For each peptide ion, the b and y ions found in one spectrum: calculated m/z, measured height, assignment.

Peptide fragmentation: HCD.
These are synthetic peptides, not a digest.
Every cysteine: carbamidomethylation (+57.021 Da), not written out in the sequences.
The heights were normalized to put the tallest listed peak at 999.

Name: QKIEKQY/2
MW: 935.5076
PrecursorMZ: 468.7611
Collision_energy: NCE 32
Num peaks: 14
182.08 999 y1
257.16 245 b2
310.14 387 y2
314.19 224 b5(2+)
370.24 163 b3
378.22 265 b6(2+)
404.73 82 y6(2+)
438.23 714 y3
499.29 714 b4
567.28 449 y4
627.38 204 b5
680.36 428 y5
755.44 143 b6
808.46 102 y6

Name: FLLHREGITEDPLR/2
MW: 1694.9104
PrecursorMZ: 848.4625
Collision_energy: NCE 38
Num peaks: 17
175.12 340 y1
261.16 60 b2
288.20 10 y2
385.26 999 y3
500.28 30 y4
511.30 40 b4
656.34 40 b11(2+)
661.84 10 y11(2+)
667.40 30 b5
730.37 20 y6
796.45 20 b6
853.47 10 b7
900.48 40 y8
1029.52 50 y9
1067.60 10 b9
1196.64 50 b10
1311.67 480 b11

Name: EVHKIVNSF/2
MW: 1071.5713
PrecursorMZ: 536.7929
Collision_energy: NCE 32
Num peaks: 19
166.09 919 y1
229.12 100 b2
253.12 999 y2
353.72 20 b6(2+)
366.18 410 b3
367.16 130 y3
410.74 30 b7(2+)
422.74 929 y7(2+)
454.25 160 b8(2+)
466.23 20 y4
472.27 140 y8(2+)
494.27 340 b4
579.31 20 y5
607.36 400 b5
706.42 360 b6
707.41 450 y6
820.47 210 b7
844.47 480 y7
907.50 120 b8

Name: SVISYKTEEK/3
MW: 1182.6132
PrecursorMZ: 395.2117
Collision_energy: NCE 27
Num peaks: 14
147.11 100 y1
187.11 260 b2
276.16 120 y2
300.19 10 b3
317.67 20 y5(2+)
399.21 130 y6(2+)
405.20 20 y3
442.72 599 y7(2+)
499.26 999 y8(2+)
506.25 180 y4
548.80 50 y9(2+)
634.34 170 y5
797.40 240 y6
884.44 430 y7

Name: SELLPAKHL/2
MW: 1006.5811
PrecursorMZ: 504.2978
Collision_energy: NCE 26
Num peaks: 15
132.10 50 y1
217.08 440 b2
269.16 130 y2
283.18 70 y5(2+)
330.17 719 b3
339.72 30 y6(2+)
396.26 120 y7(2+)
397.26 40 y3
438.75 60 b8(2+)
443.25 110 b4
460.78 30 y8(2+)
468.29 30 y4
565.35 999 y5
678.43 230 y6
791.51 190 y7

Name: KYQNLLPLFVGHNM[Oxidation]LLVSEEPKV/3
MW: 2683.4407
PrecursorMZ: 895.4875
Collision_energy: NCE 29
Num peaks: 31
246.18 166 y2
292.17 111 b2
343.23 999 y3
420.22 111 b3
472.28 111 y4
647.35 166 b5
688.35 222 y6
705.90 111 b12(2+)
706.37 111 y12(2+)
734.88 166 y13(2+)
760.44 389 b6
762.92 111 b13(2+)
784.41 111 y14(2+)
787.42 166 y7
836.44 166 b14(2+)
892.98 166 b15(2+)
900.50 111 y8
949.52 278 b16(2+)
963.01 611 y17(2+)
970.57 111 b8
999.06 278 b17(2+)
1013.59 55 y9
1019.56 222 y18(2+)
1076.10 111 y19(2+)
1117.64 111 b9
1133.12 166 y20(2+)
1171.61 389 b20(2+)
1197.15 111 y21(2+)
1216.71 55 b10
1274.67 111 y11
1278.68 55 y22(2+)

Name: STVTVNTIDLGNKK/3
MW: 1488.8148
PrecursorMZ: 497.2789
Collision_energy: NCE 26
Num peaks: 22
147.11 20 y1
189.09 280 b2
275.21 10 y2
280.18 30 y5(2+)
288.16 10 b3
337.70 20 y6(2+)
389.20 20 b4
394.24 10 y7(2+)
444.76 20 y8(2+)
446.27 80 y4
501.78 170 y9(2+)
551.32 250 y10(2+)
559.36 120 y5
601.84 839 y11(2+)
651.37 999 y12(2+)
674.38 320 y6
701.90 50 y13(2+)
703.36 20 b7
787.47 90 y7
888.51 80 y8
1002.56 170 y9
1101.63 40 y10